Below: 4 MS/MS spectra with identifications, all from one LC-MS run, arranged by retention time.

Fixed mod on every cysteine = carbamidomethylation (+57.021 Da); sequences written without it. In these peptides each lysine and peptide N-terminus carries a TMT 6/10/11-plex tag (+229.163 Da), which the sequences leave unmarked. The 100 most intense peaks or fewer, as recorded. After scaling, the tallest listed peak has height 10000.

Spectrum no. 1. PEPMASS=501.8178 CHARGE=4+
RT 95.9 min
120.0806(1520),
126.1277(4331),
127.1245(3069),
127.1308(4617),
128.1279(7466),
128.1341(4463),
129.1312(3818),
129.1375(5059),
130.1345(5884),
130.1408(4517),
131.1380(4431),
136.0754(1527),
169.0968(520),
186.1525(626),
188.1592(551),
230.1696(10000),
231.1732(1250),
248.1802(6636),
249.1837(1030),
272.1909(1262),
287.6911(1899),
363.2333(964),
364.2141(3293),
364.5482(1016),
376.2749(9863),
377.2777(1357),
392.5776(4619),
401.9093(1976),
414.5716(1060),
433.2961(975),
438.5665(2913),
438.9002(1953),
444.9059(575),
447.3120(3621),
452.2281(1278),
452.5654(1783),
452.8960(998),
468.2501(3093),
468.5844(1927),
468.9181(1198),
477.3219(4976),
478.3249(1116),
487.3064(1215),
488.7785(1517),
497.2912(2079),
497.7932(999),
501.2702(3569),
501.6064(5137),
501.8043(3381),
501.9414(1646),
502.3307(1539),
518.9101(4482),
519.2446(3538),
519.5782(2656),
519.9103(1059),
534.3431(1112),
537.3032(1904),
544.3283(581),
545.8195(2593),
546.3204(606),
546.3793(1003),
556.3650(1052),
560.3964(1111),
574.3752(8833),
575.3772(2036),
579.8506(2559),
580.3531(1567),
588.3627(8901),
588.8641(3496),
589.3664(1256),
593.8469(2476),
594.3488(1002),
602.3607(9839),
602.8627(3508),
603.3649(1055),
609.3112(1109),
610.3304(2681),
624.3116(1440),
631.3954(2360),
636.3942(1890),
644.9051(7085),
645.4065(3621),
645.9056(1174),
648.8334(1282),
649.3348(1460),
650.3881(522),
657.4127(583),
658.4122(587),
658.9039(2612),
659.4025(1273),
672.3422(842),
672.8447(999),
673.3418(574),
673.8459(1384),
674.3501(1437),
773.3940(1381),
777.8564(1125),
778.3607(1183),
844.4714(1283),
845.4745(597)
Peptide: QRPRPEPLIIPTK picked at isotope +1 (99%)
Marked peaks:
376.27 → y1
477.32 → y2
574.38 → y3
287.69 → y3(2+)
497.29 → b6(2+)
545.82 → b7(2+)
364.21 → b7(3+)
602.36 → b8(2+)
401.91 → b8(3+)
658.90 → b9(2+)
556.37 → y3-H2O
488.78 → b6-NH3(2+)
537.30 → b7-NH3(2+)
593.85 → b8-NH3(2+)
650.39 → b9-NH3(2+)
230.17 → whole tag
126.13 → tag reporter
127.12 → tag reporter
127.13 → tag reporter
128.13 → tag reporter
128.13 → tag reporter
129.13 → tag reporter
129.14 → tag reporter
130.13 → tag reporter
130.14 → tag reporter
131.14 → tag reporter
231.17 → whole tag isotope
364.55 → b7(3+) isotope
377.28 → y1 isotope
478.32 → y2 isotope
497.79 → b6(2+) isotope
546.32 → b7(2+) isotope
575.38 → y3 isotope
594.35 → b8-NH3(2+) isotope
602.86 → b8(2+) isotope
603.36 → b8(2+) 2nd isotope
659.40 → b9(2+) isotope

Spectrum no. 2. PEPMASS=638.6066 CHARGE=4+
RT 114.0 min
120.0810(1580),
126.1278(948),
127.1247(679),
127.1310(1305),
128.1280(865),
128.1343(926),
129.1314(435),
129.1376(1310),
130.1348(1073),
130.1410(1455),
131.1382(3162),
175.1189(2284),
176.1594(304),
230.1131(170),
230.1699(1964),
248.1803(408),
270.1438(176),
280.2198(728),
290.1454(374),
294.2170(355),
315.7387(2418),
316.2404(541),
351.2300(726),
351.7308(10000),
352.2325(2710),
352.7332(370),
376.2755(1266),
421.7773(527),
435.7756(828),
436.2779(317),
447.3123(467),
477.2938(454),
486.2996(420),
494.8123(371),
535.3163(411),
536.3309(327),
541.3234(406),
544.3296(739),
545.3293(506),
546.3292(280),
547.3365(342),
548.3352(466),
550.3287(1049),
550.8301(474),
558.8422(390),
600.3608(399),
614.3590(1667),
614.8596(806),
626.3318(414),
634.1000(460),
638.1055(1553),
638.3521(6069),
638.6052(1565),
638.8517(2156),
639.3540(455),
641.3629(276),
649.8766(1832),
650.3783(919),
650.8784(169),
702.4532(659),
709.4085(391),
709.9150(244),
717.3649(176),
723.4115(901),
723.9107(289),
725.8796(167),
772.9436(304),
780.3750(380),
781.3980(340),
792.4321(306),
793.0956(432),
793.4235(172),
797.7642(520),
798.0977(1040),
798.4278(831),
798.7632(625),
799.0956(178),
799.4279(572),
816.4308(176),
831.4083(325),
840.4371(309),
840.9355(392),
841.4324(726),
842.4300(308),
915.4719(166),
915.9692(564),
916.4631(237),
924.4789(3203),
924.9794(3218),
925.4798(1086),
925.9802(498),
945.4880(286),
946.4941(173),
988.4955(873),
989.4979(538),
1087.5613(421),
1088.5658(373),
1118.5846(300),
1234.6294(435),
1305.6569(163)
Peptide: KDPATQQAFVFGQNLRDR picked at isotope +2 (99%)
Marked peaks:
175.12 → y1
290.15 → y2
626.33 → y10(2+)
725.88 → y12(2+)
840.44 → y14(2+)
924.48 → y16(2+)
294.22 → b1(2+)
702.45 → b2
351.73 → b2(2+)
435.78 → b4(2+)
486.30 → b5(2+)
550.33 → b6(2+)
614.36 → b7(2+)
649.88 → b8(2+)
723.41 → b9(2+)
772.94 → b10(2+)
792.43 → b17(3+)
541.32 → y4-H2O
841.43 → y7-NH3
988.50 → y8-NH3
1087.56 → y9-NH3
1234.63 → y10-NH3
1305.66 → y11-NH3
717.36 → y12-NH3(2+)
781.40 → y13-NH3(2+)
915.47 → y16-H2O(2+)
915.97 → y16-NH3(2+)
477.29 → b5-H2O(2+)
641.36 → b8-NH3(2+)
638.11 → parent(4+)
230.11 → int. TQ
270.14 → int. PAT
120.08 → imm F
230.17 → whole tag
126.13 → tag reporter
127.12 → tag reporter
127.13 → tag reporter
128.13 → tag reporter
128.13 → tag reporter
129.13 → tag reporter
129.14 → tag reporter
130.13 → tag reporter
130.14 → tag reporter
131.14 → tag reporter
352.23 → b2(2+) isotope
352.73 → b2(2+) 2nd isotope
436.28 → b4(2+) isotope
550.83 → b6(2+) isotope
614.86 → b7(2+) isotope
638.35 → parent(4+) isotope
638.61 → parent(4+) 2nd isotope
638.85 → parent(4+) 3rd isotope
650.38 → b8(2+) isotope
650.88 → b8(2+) 2nd isotope
723.91 → b9(2+) isotope
840.94 → y14(2+) isotope
842.43 → y7-NH3 isotope
916.46 → y16-NH3(2+) isotope
924.98 → y16(2+) isotope
925.48 → y16(2+) 2nd isotope
925.98 → y16(2+) 3rd isotope
989.50 → y8-NH3 isotope
1088.57 → y9-NH3 isotope

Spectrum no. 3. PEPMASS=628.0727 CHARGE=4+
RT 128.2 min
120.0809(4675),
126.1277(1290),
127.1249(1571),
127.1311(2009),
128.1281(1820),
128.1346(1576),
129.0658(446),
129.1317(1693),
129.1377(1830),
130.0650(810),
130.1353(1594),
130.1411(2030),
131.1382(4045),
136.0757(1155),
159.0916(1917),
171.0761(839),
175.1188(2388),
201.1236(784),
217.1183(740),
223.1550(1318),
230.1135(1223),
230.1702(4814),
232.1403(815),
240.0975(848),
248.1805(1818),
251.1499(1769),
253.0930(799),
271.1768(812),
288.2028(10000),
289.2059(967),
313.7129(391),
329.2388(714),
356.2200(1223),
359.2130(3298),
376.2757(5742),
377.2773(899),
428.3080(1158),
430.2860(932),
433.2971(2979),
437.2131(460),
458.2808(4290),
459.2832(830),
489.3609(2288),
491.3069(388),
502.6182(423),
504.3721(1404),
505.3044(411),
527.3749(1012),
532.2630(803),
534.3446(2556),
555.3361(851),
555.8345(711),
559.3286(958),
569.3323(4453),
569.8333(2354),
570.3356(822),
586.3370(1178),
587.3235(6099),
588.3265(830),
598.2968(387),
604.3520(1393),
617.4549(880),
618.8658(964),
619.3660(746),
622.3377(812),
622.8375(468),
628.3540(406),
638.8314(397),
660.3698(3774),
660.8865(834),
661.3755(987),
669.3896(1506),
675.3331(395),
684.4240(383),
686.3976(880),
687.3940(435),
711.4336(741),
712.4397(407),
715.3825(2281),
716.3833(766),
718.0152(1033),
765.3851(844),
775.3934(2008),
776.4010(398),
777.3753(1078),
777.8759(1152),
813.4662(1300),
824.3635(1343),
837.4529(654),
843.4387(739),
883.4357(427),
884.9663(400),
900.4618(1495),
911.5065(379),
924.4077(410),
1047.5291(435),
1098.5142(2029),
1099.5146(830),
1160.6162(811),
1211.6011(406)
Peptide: EVEQQGFLHLGEHDGSLDLR picked at isotope +1 (99%)
Marked peaks:
175.12 → y1
288.20 → y2
660.37 → y6
775.39 → y7
1098.51 → y10
1211.60 → y11
359.21 → b1
458.28 → b2
587.32 → b3
715.38 → b4
843.44 → b5
900.46 → b6
1047.53 → b7
1160.62 → b8
271.18 → y2-NH3
883.44 → b6-NH3
430.29 → a2
559.33 → a3
201.12 → int. SL
223.16 → int. LH-CO
251.15 → int. LH
253.09 → int. HD
437.21 → int. HLGE
120.08 → imm F
230.17 → whole tag
126.13 → tag reporter
127.12 → tag reporter
127.13 → tag reporter
128.13 → tag reporter
128.13 → tag reporter
129.13 → tag reporter
129.14 → tag reporter
130.14 → tag reporter
130.14 → tag reporter
131.14 → tag reporter
289.21 → y2 isotope
459.28 → b2 isotope
588.33 → b3 isotope
661.38 → y6 isotope
716.38 → b4 isotope
776.40 → y7 isotope
1099.51 → y10 isotope

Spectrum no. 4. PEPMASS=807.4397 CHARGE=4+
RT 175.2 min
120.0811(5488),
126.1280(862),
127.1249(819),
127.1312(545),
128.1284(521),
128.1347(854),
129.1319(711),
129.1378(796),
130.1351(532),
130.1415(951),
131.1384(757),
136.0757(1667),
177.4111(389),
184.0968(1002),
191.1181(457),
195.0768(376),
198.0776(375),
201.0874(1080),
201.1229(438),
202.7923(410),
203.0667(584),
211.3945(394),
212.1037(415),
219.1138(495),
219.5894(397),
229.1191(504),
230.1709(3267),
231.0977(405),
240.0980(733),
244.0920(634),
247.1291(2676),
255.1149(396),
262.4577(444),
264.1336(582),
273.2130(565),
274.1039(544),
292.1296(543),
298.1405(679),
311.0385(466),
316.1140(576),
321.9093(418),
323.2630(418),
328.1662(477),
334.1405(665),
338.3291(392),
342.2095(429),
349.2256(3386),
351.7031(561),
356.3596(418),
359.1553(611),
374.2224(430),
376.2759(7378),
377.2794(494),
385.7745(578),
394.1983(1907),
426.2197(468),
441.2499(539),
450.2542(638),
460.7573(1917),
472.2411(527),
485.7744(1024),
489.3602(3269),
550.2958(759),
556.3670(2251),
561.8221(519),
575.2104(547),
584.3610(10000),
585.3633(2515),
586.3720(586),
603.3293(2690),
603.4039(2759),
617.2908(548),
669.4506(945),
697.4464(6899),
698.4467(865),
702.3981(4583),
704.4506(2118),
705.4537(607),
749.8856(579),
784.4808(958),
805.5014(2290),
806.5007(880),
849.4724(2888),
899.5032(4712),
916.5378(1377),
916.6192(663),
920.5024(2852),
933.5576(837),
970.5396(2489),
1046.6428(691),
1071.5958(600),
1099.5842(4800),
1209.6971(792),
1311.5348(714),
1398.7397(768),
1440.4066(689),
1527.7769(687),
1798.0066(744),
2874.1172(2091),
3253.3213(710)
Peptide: SGPLISDAELDAFLTEQYLQTTNIK picked at isotope +1 (99%)
Marked peaks:
376.28 → y1
489.36 → y2
603.40 → y3
704.45 → y4
805.50 → y5
933.56 → y6
1046.64 → y7
1209.70 → y8
374.22 → b2
584.36 → b4
697.45 → b5
784.48 → b6
899.50 → b7
970.54 → b8
1099.58 → b9
1398.74 → b12
916.54 → y6-NH3
1527.78 → b13-H2O
556.37 → a4
669.45 → a5
1071.60 → a9
191.12 → int. AF-CO
201.09 → int. AE
201.12 → int. IS
203.07 → int. SD
219.11 → int. AF
229.12 → int. LD
231.10 → int. TE
264.13 → int. QY-CO
274.10 → int. SDA
292.13 → int. QY
316.11 → int. DAE
334.14 → int. DAF
359.16 → int. TEQ
472.24 → int. LTEQ
120.08 → imm F
136.08 → imm Y
230.17 → whole tag
126.13 → tag reporter
127.12 → tag reporter
127.13 → tag reporter
128.13 → tag reporter
128.13 → tag reporter
129.13 → tag reporter
129.14 → tag reporter
130.14 → tag reporter
130.14 → tag reporter
131.14 → tag reporter
377.28 → y1 isotope
585.36 → b4 isotope
586.37 → b4 2nd isotope
698.45 → b5 isotope
705.45 → y4 isotope
806.50 → y5 isotope

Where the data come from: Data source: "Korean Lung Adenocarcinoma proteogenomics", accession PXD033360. Origin (species): Homo sapiens. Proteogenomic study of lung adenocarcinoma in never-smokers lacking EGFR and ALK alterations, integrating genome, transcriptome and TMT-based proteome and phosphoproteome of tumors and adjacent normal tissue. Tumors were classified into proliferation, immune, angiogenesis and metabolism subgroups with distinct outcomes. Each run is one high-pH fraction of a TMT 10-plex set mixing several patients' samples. Experimental condition: material: lung tissue; clinical group: never-smoker lung adenocarcinoma without EGFR or ALK alteration; extract: tryptic peptides, high-pH reversed-phase fraction, global proteome; fraction: 12. Protease used: trypsin. The instrument was Q Exactive, and the fragmentation method was HCD.